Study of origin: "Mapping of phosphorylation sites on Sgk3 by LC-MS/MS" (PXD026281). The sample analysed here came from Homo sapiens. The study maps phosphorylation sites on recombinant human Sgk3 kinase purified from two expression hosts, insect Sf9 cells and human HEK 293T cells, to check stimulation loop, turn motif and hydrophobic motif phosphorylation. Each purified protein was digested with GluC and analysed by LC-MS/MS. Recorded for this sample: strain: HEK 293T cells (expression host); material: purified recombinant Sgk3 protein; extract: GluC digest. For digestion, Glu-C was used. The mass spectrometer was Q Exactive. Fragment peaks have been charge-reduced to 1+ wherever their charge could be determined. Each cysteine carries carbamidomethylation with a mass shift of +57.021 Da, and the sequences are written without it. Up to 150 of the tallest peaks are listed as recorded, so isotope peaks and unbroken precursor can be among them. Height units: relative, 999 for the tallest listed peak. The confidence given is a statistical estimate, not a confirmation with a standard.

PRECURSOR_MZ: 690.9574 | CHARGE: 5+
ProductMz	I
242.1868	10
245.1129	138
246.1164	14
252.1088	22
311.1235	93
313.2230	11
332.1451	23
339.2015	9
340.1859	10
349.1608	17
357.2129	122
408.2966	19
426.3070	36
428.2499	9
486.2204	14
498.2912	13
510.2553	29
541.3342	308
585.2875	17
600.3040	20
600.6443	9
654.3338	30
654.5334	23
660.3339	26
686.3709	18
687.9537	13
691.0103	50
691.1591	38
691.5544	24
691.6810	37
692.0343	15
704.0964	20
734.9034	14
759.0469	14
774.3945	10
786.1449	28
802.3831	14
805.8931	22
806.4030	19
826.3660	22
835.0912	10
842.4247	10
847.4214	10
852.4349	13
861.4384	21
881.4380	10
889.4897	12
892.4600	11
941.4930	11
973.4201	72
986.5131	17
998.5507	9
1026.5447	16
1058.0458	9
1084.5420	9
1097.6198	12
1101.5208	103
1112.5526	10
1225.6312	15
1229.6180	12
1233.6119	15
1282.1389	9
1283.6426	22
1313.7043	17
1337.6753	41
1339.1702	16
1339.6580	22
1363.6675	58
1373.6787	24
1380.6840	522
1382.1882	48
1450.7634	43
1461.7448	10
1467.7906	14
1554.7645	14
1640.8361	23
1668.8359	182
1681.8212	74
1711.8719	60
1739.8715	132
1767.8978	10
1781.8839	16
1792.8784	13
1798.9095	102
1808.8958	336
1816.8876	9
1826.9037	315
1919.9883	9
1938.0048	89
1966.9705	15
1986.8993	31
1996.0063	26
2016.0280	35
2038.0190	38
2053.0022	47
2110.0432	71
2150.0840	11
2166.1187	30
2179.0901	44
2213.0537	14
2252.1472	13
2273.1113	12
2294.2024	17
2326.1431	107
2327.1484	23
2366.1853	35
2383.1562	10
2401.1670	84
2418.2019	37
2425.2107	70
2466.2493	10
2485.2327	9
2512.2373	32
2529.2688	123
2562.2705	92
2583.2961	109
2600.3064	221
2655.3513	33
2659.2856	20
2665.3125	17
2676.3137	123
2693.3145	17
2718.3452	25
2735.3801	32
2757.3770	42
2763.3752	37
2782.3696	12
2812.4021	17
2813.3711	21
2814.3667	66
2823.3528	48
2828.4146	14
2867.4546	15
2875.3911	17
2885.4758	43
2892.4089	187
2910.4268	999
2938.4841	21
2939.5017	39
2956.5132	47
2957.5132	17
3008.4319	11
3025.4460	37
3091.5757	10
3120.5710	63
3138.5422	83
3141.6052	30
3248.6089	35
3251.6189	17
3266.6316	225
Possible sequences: {"AIKLDPHNHVLYSNRSAAYAKKGDYQKAYE": "90%"}
Formula: C155H236N44O46
Backbone bonds with an ion: 15 of 29
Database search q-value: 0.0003
Source protein: Stress-induced-phosphoprotein 1 (STIP1, P31948)
Location: 30-59
Protein's organism: Homo sapiens
Labelled peaks:
- 242.1868: int. IK
- 252.1088: int. HN
- 311.1235: y2
- 313.2230: b3
- 349.1608: int. PHN
- 357.2129: int. KLD
- 408.2966: b4-H2O
- 426.3070: b4
- 486.2204: int. PHNH
- 510.2553: y4
- 541.3342: b5
- 585.2875: int. PHNHV
- 889.4897: b8
- 973.4201: y8
- 998.5507: a9
- 1026.5447: b9
- 1101.5208: y9
- 1229.6180: y10
- 2213.0537: y19
- 2326.1431: y20
- 2327.1484: y20 isotope
- 2425.2107: y21
- 2562.2705: y22
- 2659.2856: y23-NH3
- 2676.3137: y23
- 2813.3711: y24
- 2814.3667: y24 isotope
- 2892.4089: y25-H2O
- 2910.4268: y25
- 3008.4319: y26-NH3
- 3025.4460: y26
- 3138.5422: y27
- 3248.6089: y28-H2O
- 3266.6316: y28